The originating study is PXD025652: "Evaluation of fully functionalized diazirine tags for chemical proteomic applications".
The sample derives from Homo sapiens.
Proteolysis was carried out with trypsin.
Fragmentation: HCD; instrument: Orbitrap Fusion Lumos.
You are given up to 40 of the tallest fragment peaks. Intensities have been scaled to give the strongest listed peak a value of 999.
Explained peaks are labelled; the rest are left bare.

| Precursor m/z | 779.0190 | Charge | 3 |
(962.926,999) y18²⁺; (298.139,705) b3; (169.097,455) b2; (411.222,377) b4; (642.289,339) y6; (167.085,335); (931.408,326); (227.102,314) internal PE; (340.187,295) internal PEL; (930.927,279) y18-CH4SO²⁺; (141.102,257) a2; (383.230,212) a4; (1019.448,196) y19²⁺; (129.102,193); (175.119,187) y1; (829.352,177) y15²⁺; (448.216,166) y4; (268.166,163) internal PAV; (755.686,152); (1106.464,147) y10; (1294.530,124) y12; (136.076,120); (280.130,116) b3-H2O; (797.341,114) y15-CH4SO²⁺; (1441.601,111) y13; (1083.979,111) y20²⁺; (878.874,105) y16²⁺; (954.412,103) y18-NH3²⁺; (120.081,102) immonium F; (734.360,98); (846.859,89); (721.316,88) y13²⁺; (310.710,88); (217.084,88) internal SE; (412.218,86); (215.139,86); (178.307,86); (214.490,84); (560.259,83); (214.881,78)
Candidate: APELPAVSEFSTSETM[Oxidation]GHSADR
Confidence in the match: 0.99
Molecular formula: C97H151N27O38S; Theoretical neutral mass: 2334.0434 Da; Bonds covered: 11 of 21; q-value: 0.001; Protein's organism: Homo sapiens; Precursor neutral mass: 2334.035 Da; Peptide ends: one end was not made by the enzyme; Stretches of unproven order: A1-P2, P5-A6, S8-E9, S11-T12, S13-M16, G17-H18, S19-D21